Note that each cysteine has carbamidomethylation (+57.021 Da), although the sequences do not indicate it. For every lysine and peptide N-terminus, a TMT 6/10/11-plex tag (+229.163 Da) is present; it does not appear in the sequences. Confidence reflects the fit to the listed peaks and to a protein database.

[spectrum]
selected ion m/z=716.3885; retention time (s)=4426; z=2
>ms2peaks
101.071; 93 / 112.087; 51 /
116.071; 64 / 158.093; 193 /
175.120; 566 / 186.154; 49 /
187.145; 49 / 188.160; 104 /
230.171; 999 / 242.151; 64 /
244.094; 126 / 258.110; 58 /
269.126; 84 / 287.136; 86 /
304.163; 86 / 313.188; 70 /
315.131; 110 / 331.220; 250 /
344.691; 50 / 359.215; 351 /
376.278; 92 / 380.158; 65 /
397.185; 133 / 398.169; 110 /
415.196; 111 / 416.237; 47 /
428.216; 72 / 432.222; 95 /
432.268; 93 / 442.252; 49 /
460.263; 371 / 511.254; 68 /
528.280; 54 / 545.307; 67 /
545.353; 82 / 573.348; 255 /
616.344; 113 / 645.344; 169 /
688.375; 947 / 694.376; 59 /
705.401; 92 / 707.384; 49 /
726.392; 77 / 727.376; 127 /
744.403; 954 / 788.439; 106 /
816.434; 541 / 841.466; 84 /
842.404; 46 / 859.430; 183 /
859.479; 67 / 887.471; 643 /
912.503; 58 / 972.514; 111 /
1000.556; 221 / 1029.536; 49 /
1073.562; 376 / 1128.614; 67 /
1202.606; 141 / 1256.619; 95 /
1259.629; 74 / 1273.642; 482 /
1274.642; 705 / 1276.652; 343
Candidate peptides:
1) ETIDQALQER - 99%
Modifications: only the fixed ones
Precursor error: +3.9 ppm
Backbone bonds with an ion: 9 of 9
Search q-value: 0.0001
From protein: Chorismate synthase (aroC, B8FQ92)
Position in protein: 30-39
Protein's organism: Desulfitobacterium hafniense
Measured neutral mass: 1430.762 Da
Order not shown by the fragments: none
Fragment annotation:
mz,ion
175.120,y1
304.163,y2
432.222,y3
545.307,y4
616.344,y5
744.403,y6
859.430,y7
972.514,y8
1073.562,y9
359.215,b1
460.263,b2
573.348,b3
688.375,b4
816.434,b5
887.471,b6
1000.556,b7
1128.614,b8
158.093,y1-17
287.136,y2-17
415.196,y3-17
528.280,y4-17
726.392,y6-18
727.376,y6-17
842.404,y7-17
442.252,b2-18
331.220,a1
432.268,a2
545.353,a3
788.439,a5
859.479,a6
707.384,prec-18^2
242.151,int(LQ)
244.094,int(DQ)
258.110,int(QE)
313.188,int(QAL)
315.131,int(DQA)
428.216,int(IDQA)
101.071,imm. Q
112.087,imm. R-17
230.171,intact tag

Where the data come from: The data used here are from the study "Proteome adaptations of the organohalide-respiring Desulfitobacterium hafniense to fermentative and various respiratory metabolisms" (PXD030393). Sampled organism(s): Desulfitobacterium hafniense DCB-2. Desulfitobacterium hafniense strain DCB-2 was grown in six conditions (pyruvate fermentation and five respiratory combinations of electron donors: pyruvate, lactate, H2; and acceptors: fumarate, the organohalide 3-chloro-4-hydroxyphenylacetate) to identify proteins linked to each energy metabolism. Triplicate cultures (18 samples) were split over two TMT10plex sets with a pooled bridge channel, each set fractionated into 12 OFF-Gel fractions. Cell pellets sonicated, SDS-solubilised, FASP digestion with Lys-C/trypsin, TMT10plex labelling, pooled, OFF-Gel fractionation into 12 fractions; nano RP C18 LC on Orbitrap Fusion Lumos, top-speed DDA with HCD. Cleaved with trypsin. The measurements used Orbitrap Fusion Lumos as the mass spectrometer and HCD for fragmentation.